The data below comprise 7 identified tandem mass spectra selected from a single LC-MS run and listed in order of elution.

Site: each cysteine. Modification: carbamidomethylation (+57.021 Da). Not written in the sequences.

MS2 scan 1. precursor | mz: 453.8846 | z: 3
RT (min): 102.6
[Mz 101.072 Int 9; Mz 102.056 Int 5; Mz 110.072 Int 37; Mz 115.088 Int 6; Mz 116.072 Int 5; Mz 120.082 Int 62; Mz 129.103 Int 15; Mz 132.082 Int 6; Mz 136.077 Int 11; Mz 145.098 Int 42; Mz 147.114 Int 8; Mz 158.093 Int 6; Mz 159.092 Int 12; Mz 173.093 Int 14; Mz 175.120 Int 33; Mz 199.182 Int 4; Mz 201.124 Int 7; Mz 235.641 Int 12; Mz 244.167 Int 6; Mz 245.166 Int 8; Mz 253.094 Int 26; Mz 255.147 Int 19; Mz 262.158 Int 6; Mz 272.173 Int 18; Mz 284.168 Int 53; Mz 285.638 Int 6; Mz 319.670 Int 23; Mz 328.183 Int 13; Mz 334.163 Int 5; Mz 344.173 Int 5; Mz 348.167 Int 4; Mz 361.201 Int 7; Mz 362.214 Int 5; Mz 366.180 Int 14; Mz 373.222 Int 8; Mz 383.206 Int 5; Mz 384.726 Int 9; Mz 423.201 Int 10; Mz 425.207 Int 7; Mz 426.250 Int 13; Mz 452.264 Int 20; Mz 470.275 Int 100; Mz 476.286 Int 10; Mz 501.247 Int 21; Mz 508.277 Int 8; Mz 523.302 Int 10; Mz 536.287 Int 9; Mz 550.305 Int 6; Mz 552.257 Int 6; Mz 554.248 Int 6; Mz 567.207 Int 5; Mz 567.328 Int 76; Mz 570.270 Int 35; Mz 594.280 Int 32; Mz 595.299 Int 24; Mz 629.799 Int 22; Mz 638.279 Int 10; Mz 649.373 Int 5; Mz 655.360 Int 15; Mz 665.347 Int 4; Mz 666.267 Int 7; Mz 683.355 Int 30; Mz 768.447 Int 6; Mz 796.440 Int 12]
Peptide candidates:
* TAADEGVVSFWR plus a sodium ion in place of a proton (+21.982 Da), site not determined: 0.90
Matched peaks:
imm(E) 102.06
imm(F) 120.08
a2 145.10
y1-17 158.09
imm(W) 159.09
b2 173.09
y1 175.12
y2-17 344.17
y2 361.20
b6 567.21
y10(2+) 594.28
y4 595.30
y11(2+) 629.80

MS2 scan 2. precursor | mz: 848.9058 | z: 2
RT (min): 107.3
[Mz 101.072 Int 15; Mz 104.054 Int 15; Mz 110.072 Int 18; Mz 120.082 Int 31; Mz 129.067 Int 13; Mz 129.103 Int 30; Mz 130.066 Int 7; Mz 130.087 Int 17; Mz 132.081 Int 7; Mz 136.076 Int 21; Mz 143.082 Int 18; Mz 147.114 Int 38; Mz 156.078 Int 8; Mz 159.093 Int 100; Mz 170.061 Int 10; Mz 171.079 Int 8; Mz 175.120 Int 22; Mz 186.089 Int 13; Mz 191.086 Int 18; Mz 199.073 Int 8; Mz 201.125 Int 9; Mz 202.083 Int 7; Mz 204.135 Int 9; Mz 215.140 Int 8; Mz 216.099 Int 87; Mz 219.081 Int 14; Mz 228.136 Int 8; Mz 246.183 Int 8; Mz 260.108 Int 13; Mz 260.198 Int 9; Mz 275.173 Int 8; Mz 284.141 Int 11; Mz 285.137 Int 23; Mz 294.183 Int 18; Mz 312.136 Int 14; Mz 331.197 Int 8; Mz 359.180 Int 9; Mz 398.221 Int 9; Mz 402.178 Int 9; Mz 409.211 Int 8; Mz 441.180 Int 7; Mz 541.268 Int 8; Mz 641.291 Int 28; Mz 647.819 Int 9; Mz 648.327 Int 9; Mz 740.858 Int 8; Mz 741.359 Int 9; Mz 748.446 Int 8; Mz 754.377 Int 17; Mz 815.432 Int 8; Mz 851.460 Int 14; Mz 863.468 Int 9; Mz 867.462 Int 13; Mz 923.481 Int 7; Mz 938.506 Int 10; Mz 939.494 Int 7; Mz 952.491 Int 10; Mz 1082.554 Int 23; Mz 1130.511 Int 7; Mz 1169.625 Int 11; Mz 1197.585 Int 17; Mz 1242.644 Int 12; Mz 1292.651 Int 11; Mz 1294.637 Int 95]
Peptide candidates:
* TNWPDGSALISSYER with an M+1 precursor: 0.99
Matched peaks:
imm(Y) 136.08
imm(W) 159.09
y1 175.12
b2-17 199.07
int. IS 201.13
b2 216.10
int. WP 284.14
b3 402.18
int. PDGSAL 541.27
y5 641.29
y12(2+) 647.82
y13(2+) 740.86
y13(2+) 13C 741.36
y6 754.38
y7 867.46
y8 938.51
y10 1082.55
y11 1197.59
y12 1294.64

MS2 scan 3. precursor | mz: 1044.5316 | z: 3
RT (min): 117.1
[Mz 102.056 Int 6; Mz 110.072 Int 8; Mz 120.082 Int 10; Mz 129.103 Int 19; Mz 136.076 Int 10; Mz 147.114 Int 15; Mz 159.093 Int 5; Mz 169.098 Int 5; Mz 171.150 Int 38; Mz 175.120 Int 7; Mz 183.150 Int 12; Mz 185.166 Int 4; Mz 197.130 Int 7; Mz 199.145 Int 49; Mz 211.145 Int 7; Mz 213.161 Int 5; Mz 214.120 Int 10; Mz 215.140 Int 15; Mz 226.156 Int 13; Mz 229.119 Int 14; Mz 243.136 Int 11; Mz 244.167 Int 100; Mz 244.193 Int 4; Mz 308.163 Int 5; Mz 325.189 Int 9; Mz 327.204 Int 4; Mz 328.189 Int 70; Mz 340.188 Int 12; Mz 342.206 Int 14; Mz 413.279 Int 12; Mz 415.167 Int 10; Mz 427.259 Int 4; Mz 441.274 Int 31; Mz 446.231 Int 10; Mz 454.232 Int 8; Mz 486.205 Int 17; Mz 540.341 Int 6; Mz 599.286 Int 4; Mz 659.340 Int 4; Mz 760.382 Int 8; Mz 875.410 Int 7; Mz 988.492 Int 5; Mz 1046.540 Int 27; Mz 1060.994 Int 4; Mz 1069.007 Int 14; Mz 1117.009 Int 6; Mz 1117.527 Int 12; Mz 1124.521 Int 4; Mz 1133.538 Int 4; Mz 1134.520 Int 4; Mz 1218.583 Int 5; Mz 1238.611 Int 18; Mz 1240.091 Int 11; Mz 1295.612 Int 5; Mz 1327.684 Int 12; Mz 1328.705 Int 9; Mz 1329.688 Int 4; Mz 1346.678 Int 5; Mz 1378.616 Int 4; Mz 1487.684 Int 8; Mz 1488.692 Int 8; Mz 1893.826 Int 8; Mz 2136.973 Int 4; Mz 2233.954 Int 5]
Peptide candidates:
* VVEIVNPIEPDLDNHNLTEIDTNVSDPK with an M+2 precursor: 0.98
Matched peaks:
imm(E) 102.06
imm(H) 110.07
y1-18 129.10
y1 147.11
a2 171.15
int. PI-28 183.15
int. IV-28 185.17
int. LT-18 197.13
b2 199.15
int. PI 211.15
int. IV 213.16
int. VN 214.12
int. LT 215.14
y2-18 226.16
int. VE 229.12
int. EI 243.14
y2 244.17
int. NPI 325.19
int. IVN 327.20
b3 328.19
int. PIE 340.19
int. VEI 342.21
a4 413.28
b4 441.27
y4 446.23
int. NPIE 454.23
b5 540.34
y6 659.34
y7 760.38
y8 875.41
y9 988.49
y19(2+) 1069.01
y10 1117.53
y20-18(2+) 1124.52
y20(2+) 1133.54
y11 1218.58
y22(2+) 1238.61
y23(2+) 1295.61
y19 2136.97

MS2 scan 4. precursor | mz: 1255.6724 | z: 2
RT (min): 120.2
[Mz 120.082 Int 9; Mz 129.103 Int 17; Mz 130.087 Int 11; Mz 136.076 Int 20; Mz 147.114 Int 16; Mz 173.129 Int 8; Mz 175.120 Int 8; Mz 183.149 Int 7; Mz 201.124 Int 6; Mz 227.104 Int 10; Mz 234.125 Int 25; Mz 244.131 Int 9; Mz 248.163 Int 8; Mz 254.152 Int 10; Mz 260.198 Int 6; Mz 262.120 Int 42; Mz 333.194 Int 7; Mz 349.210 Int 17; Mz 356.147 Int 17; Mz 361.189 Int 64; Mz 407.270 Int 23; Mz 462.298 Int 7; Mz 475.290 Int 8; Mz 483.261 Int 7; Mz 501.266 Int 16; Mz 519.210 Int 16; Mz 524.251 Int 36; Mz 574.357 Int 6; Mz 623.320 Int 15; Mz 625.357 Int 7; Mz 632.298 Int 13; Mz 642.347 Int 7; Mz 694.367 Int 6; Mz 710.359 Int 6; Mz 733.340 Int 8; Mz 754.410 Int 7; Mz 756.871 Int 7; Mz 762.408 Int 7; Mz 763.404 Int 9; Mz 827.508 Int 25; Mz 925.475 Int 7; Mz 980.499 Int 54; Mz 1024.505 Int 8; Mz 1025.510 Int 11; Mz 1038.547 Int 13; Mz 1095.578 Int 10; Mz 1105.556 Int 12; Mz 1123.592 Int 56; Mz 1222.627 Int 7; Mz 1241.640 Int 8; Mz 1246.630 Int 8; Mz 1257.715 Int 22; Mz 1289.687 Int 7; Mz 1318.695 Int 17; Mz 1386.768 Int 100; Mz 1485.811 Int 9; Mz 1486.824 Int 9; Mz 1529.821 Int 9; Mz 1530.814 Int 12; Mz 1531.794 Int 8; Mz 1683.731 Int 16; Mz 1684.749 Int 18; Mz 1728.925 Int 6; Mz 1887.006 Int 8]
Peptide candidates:
* NFVYVSADKVPPLVPEEYITTK with an M+1 precursor: 0.99
Matched peaks:
imm(F) 120.08
y1-18 129.10
y1-17 130.09
imm(Y) 136.08
y1 147.11
int. PE 227.10
a2 234.13
int. DK 244.13
y2 248.16
b2 262.12
a3 333.19
y3 349.21
int. PEE 356.15
b3 361.19
int. VPPL 407.27
y4 462.30
int. PEEY 519.21
b4 524.25
b5 623.32
y5 625.36
int. PEEYI 632.30
b6 710.36
int. PEEYIT 733.34
y6 754.41
y8 980.50
b9 1024.51
b9 13C 1025.51
b10-18 1105.56
b10 1123.59
prec-17(2+) 1246.63
y11 1289.69
y12 1386.77
y13 1485.81
y13 13C 1486.82
b14 1529.82
b14 13C 1530.81
y15 1728.93
y17 1887.01

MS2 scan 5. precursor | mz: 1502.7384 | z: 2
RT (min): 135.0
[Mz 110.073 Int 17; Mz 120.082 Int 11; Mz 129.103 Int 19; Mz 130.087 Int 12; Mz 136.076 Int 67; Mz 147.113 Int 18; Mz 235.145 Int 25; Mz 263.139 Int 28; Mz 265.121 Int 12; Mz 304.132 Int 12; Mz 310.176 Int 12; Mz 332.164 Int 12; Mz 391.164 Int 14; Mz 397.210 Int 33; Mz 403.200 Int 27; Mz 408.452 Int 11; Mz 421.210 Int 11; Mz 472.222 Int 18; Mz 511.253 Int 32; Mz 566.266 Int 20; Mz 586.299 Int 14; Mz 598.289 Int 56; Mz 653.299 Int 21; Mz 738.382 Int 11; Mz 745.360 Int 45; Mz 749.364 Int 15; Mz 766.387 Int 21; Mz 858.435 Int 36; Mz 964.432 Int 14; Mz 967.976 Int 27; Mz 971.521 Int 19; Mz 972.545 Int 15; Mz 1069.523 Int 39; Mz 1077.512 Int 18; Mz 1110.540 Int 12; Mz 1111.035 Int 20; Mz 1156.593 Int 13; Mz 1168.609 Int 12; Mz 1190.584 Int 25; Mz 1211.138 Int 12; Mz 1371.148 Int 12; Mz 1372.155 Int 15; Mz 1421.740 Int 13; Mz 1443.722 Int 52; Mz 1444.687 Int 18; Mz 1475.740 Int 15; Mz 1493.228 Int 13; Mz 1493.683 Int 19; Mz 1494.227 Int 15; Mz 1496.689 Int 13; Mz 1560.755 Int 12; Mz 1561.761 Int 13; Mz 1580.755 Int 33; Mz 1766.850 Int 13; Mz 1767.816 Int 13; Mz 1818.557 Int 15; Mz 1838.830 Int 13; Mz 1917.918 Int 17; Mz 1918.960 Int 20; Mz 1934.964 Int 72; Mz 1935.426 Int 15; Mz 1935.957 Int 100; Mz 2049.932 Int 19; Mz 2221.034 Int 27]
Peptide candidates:
* YVGTYSIGLDPAWHGTENALLFSNSYK with an M+1 precursor: 0.99
Matched peaks:
imm(H) 110.07
imm(F) 120.08
y1-18 129.10
y1-17 130.09
imm(Y) 136.08
y1 147.11
a2 235.15
b2 263.14
int. TY 265.12
y2 310.18
y3 397.21
b4-18 403.20
b4 421.21
y4 511.25
b5-18 566.27
y5 598.29
b6-18 653.30
y6 745.36
b7-18 766.39
y7 858.44
y17(2+) 967.98
y8 971.52
b10 1069.52
y20(2+) 1110.54
y20(2+) 13C 1111.04
y10 1156.59
y25(2+) 1371.15
y13 1443.72
prec-18(2+) 1493.23
b14 1560.76
b14 13C 1561.76
y14 1580.76
y15 1766.85
y17-17 1917.92
y17 1934.96
y17 13C 1935.96

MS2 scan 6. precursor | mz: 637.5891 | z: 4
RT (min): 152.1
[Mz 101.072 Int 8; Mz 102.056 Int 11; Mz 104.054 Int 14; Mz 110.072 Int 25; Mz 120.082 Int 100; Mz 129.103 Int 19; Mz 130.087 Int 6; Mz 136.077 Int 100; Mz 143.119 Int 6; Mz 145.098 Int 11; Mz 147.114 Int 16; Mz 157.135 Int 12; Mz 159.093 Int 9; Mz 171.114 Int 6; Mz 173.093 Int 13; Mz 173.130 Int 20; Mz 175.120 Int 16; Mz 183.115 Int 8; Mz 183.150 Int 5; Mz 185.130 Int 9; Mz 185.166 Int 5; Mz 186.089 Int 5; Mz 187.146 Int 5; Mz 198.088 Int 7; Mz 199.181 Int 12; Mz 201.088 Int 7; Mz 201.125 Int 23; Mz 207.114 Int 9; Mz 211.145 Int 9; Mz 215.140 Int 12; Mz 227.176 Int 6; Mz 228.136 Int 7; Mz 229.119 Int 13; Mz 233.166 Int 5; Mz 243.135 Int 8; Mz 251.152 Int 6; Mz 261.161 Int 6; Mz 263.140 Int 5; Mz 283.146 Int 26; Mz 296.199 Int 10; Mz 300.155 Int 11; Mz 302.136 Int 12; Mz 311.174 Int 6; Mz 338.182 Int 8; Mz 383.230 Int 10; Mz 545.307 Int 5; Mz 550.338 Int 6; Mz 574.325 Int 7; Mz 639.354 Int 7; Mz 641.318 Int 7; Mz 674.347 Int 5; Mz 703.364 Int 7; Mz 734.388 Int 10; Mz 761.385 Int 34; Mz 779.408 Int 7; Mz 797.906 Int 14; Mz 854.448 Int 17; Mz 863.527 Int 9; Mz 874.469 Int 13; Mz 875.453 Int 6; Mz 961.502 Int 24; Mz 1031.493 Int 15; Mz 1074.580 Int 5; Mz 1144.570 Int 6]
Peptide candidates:
* FYTAELILALEHLHDNDIVYR with an M+2 precursor: 0.90
Matched peaks:
imm(E) 102.06
imm(H) 110.07
imm(F) 120.08
imm(Y) 136.08
int. TA-28 145.10
int. LA-28 157.14
int. TA 173.09
y1 175.12
int. LA 185.13
int. LI-28 199.18
int. AE 201.09
int. DI-28 201.13
int. EL-28 215.14
int. LI 227.18
int. DI 229.12
int. EL 243.14
int. HL 251.15
int. VY 263.14
a2 283.15
int. TAE 302.14
y2 338.18
y4 550.34
y10(2+) 641.32
y6 779.41
y13(2+) 797.91
y14(2+) 854.45
y8 1031.49
y9 1144.57

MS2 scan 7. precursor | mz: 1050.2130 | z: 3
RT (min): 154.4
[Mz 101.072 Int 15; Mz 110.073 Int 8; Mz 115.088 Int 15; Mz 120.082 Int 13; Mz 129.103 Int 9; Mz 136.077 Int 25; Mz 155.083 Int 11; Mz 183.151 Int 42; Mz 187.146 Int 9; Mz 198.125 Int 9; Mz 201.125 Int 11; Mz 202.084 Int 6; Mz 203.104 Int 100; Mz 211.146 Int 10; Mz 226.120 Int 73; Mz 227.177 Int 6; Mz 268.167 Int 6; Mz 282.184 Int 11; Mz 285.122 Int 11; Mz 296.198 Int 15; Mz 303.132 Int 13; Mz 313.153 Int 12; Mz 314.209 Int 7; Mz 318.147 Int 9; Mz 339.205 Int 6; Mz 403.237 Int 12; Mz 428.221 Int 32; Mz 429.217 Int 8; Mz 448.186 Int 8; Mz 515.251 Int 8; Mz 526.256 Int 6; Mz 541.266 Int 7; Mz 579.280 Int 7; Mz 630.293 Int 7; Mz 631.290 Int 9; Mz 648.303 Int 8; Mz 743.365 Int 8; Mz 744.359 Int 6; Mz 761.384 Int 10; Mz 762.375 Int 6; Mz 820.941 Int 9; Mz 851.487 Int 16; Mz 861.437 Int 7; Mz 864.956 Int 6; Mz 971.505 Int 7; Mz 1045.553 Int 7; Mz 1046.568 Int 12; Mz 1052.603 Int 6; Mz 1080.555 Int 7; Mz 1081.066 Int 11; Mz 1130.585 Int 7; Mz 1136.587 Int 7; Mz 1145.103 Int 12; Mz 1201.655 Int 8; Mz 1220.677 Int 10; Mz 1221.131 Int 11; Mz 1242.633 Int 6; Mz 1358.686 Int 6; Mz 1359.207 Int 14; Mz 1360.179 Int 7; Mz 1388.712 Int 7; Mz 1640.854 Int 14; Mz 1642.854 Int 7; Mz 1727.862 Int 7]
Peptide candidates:
* YGPIAEDIQAFTLSPMGLLYDHNRPVTK with an M+2 precursor: 0.90
Matched peaks:
imm(Q) 101.07
imm(H) 110.07
imm(F) 120.08
y1-18 129.10
imm(Y) 136.08
b3 318.15
y14(2+) 820.94
y7 851.49
y17(2+) 971.51
y19(2+) 1080.56
y24(2+) 1358.69
y14 1640.85
y15 1727.86

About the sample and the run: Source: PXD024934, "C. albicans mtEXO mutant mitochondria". The sample was prepared from Candida albicans. The sample: material: isolated mitochondria; extract: FASP trypsin digest. The proteins were cleaved with trypsin. Spectra were recorded on LTQ Orbitrap Elite using HCD fragmentation.